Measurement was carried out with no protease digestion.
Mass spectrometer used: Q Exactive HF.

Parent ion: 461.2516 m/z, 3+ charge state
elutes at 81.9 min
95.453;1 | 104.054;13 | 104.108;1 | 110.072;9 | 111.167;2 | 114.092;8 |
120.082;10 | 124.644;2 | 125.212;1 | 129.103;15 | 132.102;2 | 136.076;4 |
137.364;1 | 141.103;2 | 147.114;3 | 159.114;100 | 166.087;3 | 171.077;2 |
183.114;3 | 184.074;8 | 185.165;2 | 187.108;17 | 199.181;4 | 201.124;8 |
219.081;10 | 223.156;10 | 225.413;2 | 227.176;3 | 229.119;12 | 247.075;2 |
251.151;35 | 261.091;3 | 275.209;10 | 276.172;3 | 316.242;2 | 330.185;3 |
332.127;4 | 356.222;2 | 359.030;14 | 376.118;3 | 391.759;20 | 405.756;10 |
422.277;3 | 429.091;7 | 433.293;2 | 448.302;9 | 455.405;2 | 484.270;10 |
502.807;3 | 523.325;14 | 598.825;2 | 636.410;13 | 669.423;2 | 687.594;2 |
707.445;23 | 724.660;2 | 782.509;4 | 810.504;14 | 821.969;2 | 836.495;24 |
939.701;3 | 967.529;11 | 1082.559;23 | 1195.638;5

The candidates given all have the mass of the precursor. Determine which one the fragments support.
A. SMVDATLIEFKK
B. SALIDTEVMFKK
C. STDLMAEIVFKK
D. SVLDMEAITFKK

D, which is SVLDMEAITFKK.

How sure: 0.99
Marked peaks:
* 104.054 = M immonium
* 120.082 = F immonium
* 129.103 = y1-H2O
* 147.114 = y1
* 159.114 = a2
* 187.108 = b2
* 201.124 = internal-LD-CO
* 219.081 = internal-DM-CO
* 229.119 = internal-LD
* 247.075 = internal-DM
* 261.091 = internal-ME
* 275.209 = y2
* 276.172 = internal-FK
* 332.127 = internal-MEA
* 376.118 = internal-DME
* 422.277 = y3
* 484.270 = y8^2
* 523.325 = y4
* 636.410 = y5
* 707.445 = y6
* 836.495 = y7
* 967.529 = y8
* 1082.559 = y9
* 1195.638 = y10